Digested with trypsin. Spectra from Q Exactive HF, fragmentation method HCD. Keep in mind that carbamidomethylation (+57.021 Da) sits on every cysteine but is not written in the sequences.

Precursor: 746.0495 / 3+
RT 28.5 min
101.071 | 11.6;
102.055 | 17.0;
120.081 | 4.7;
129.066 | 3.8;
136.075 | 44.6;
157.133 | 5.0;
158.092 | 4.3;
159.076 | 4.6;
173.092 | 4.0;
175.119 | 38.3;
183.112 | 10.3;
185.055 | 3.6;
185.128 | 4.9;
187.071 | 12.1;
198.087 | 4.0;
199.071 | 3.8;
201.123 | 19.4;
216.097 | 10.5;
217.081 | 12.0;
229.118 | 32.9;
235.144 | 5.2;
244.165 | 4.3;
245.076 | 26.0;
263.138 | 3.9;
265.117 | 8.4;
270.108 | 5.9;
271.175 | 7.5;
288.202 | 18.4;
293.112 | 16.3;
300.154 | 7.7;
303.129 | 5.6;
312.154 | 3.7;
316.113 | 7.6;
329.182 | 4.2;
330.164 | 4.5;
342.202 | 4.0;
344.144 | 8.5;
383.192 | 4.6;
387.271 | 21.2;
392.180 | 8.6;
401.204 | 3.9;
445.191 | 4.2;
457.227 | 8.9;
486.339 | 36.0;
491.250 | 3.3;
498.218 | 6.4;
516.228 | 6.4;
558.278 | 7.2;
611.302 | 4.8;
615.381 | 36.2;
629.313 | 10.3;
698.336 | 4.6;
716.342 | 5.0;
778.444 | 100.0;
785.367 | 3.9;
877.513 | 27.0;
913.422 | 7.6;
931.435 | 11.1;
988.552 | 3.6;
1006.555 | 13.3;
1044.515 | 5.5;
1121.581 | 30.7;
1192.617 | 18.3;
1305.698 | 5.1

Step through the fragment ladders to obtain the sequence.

Precursor m/z 746.0495 at 3+ works out to 2235.127 Da neutral mass.

Here is the y series, read from the C-terminus and starting from water plus a proton (19.018):
y1 175.119: +156.101 = R
y2 288.202: +113.083 = L/I
y3 387.271: +99.069 = V
y4 486.339: +99.068 = V
y5 615.381: +129.042 = E
y6 778.444: +163.063 = Y
y7 877.513: +99.069 = V
y8 1006.555: +129.042 = E
y9 1121.581: +115.026 = D
y10 1192.617: +71.036 = A
y11 1305.698: +113.081 = L/I
Going from the last y ion to the whole peptide (MH+): 930.44 = an unread stretch

From the N-terminus, the b series, with one proton (1.007) as its origin:
b2 229.118: +228.111 = a gap consistent with D + L/I, or E + V, or M + P
b3 342.202: +113.084 = L/I
b4 457.227: +115.025 = D
b5 558.278: +101.051 = T
b6 629.313: +71.035 = A
b7 716.342: +87.029 = S
b9 931.435: +215.093 = a gap consistent with N + T, or Q + S
b10 1044.515: +113.080 = L/I

These steps get as far as [gap 228.111]LDTAS[gap 215.093]LADEVYEVVLR, leaving the gaps open. L is written for L/I.

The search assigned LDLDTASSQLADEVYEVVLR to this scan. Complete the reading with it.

228.111: LD, 228.111 by calculation
215.093: SQ, 215.091 by calculation
Total: 2235.127 Da calculated, 2235.127 Da from the precursor.

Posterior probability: 0.99
Ion assignments: 778.44 is y6, 136.08 is Y immonium, 175.12 is y1, 615.38 is y5, 486.34 is y4, 229.12 is b2, 1121.58 is y9, 877.51 is y7, 245.08 is internal DE, 387.27 is y3, 201.12 is a2, 288.20 is y2, 1192.62 is y10, 102.06 is E immonium, 293.11 is internal YE, 1006.56 is y8, 187.07 is internal AD, 217.08 is internal DT, 101.07 is Q immonium, 931.44 is b9, 216.10 is internal SQ, 629.31 is b6, 457.23 is b4, 392.18 is internal EVY, 344.14 is internal DLD, 265.12 is internal YE-CO, 300.15 is internal LAD, 316.11 is internal ADE, 913.42 is b9-H2O, 271.18 is y2-NH3, 558.28 is b5, 303.13 is internal SSQ, 1044.52 is b10, 235.14 is internal VY-CO, 1305.70 is y11, 716.34 is b7, 157.13 is internal LA-CO, 185.13 is internal LA, 611.30 is b6-H2O, 159.08 is internal AS, 698.34 is b7-H2O, 330.16 is internal LDT, 158.09 is y1-NH3, 445.19 is internal DLDT, 329.18 is internal SQL, 198.09 is internal SQ-H2O, 342.20 is b3, 173.09 is internal TA, 785.37 is b8-H2O, 263.14 is internal VY, 401.20 is internal LDTA, 199.07 is internal DT-H2O, 312.15 is internal LDT-H2O, 988.55 is y8-H2O, 491.25 is internal VYEV